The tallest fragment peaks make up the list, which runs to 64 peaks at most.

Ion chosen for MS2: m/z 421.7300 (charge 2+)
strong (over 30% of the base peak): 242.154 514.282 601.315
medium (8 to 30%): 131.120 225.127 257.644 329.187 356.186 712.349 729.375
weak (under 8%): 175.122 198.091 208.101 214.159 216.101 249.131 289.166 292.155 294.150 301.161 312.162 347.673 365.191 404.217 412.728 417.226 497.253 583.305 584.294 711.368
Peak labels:
ion	m/z
y1	175.122
y2	289.166
y3	417.226
y4	514.282
y4^2+	257.644
y5	601.315
y5^2+	301.161
y6	729.375
y6^2+	365.191
b2	242.154
b3	329.187
y4-NH3	497.253
y4-NH3^2+	249.131
y5-H2O	583.305
y5-NH3	584.294
y5-H2O^2+	292.155
y6-H2O	711.368
y6-NH3	712.349
y6-H2O^2+	356.186
b2-NH3	225.127
b3-NH3	312.162
a2	214.159
precursor-H2O^2+	412.728
int(QS-H2O)	198.091
int(QS)	216.101
Likeliest peptide: IQSPQNR
Chance of being right: 0.99
Monoisotopic mass: 841.4406 Da
Intensity explained: 92%
Backbone bonds with an ion: 6 of 6
Source protein: Cytosolic arginine sensor for mTORC1 subunit 1 (CASTOR1, Q8WTX7)
Residues: 177-183
Species: Homo sapiens

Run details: The sample is from Homo sapiens. Fragmented using HCD.